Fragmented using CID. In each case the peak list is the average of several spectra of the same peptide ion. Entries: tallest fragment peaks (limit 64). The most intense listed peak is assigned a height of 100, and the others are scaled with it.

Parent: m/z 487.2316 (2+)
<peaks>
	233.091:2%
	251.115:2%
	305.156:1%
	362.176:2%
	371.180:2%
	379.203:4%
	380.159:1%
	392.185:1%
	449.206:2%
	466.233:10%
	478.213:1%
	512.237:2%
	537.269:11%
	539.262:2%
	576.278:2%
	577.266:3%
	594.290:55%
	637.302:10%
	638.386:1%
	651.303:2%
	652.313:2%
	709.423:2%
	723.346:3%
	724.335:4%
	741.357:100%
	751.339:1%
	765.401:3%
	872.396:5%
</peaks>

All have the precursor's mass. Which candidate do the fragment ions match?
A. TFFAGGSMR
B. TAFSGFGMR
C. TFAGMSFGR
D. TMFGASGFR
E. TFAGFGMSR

D, sequence TMFGASGFR. Tally of matched b and y ions: 1 for A, 1 for B, 3 for C, 9 for D and 1 for E.

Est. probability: 99%
Ion assignments: b2+ = 233.091; y2-NH3+ = 305.156; y3-NH3+ = 362.176; y7++ = 371.180; y3+ = 379.203; b3+ = 380.159; y4-NH3+ = 449.206; y4+ = 466.233; p-H2O++ = 478.213; y5+ = 537.269; y6-H2O+ = 576.278; y6-NH3+ = 577.266; y6+ = 594.290; y7-H2O+ = 723.346; y7-NH3+ = 724.335; y7+ = 741.357; y8+ = 872.396